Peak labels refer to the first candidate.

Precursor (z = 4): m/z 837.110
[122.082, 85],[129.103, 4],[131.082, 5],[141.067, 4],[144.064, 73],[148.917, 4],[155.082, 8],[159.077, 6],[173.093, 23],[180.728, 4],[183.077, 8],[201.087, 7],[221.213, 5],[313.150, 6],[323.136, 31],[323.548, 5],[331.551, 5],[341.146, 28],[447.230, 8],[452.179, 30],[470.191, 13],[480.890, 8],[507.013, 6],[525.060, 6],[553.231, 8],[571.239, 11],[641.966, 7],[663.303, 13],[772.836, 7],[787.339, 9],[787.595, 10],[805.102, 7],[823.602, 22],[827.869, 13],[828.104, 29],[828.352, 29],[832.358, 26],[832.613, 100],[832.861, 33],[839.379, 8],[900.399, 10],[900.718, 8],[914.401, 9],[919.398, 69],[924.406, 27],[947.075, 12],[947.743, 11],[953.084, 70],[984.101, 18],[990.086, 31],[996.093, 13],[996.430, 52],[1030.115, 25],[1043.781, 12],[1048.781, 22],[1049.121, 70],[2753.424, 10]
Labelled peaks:
- 832.613: p-NH3++++
- 1049.121: y29+++ isotope
- 953.084: y26+++
- 919.398: y25+++
- 996.430: y27+++ isotope
- 832.861: p-NH3++++ isotope
- 341.146: b4-H2O+
- 924.406: y9+
- 832.358: p-H2O++++
- 173.093: a2+
- 1048.781: y29+++
- 827.869: y15++
- 996.093: y27+++
- 663.303: y6+
- 470.191: b5-H2O+
- 571.239: b6-H2O+
- 900.399: y24+++
- 447.230: y4+
- 183.077: b2-H2O+
- 201.087: b2+
Possible identities:
* EAGTETGGENNDKEEEEKKDETSSSSEANSR picked at isotope +1 | 85%
Mods: none; Chemical formula: C128H206N40O65; Monoisotopic mass: 3343.4044 Da; Share of listed intensity explained: 52%; Source protein: Histone-lysine N-methyltransferase EZH2 (EZH2, Q15910); Residues: 383-413; Order not shown by the fragments: E1-A2, G3-T4, G8-E16, E17-T22, S26-E27, A28-R31

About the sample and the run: Species of origin: Homo sapiens. Proteins were subjected to digestion with trypsin. Peptide fragmentation: HCD.